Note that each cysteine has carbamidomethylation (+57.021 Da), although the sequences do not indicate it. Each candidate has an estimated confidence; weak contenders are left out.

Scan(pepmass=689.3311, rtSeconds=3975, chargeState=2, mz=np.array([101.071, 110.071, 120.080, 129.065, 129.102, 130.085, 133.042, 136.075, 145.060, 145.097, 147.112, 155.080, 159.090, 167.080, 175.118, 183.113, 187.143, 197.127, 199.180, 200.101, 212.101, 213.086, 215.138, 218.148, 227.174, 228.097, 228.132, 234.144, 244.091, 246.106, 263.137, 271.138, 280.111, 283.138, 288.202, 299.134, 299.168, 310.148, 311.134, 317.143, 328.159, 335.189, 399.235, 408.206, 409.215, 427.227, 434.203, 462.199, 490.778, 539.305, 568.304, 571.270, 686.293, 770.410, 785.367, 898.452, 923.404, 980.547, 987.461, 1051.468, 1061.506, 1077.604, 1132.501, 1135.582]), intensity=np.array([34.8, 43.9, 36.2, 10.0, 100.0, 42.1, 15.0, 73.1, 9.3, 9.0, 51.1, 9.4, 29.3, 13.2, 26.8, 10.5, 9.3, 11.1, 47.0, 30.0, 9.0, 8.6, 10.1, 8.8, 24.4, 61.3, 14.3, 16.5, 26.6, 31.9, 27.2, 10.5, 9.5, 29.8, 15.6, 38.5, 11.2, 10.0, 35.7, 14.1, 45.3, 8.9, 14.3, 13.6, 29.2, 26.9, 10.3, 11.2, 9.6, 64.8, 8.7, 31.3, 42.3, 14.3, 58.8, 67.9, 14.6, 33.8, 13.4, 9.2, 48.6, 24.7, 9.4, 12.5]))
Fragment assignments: 147.11 (y1) | 234.14 (y2) | 408.21 (y4) | 571.27 (y5) | 686.29 (y6) | 785.37 (y7) | 898.45 (y8) | 1061.51 (y9) | 145.06 (b2) | 246.11 (b3) | 317.14 (b4) | 129.10 (y1-H2O) | 130.09 (y1-NH3) | 228.10 (b3-H2O) | 299.13 (b4-H2O) | 462.20 (b5-H2O) | 136.08 (immonium Y)
Peptide: SGTAYLVDYSSSK (99%)
Modifications: none
Calculated mass: 1376.6460 Da
Precursor mass error: +1.2 ppm
Intensity explained: 43%
Cleavages seen: 10 of 12
From protein: Short-chain dehydrogenase/reductase 3 (MEDL_64787, A0A8S3V6M2)
Residues: 182-194
Protein's organism: Mytilus edulis
Neutral mass: 1376.648 Da
Residues whose order the peaks leave open: S1-G2

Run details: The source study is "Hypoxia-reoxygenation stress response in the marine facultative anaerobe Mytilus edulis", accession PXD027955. The sample derives from Mytilus edulis. The sample: material: digestive gland mitochondria; extract: phosphoprotein enrichment; treatment: normoxic control. Cleavage enzyme: trypsin. What were the spectra measured on? Q Exactive.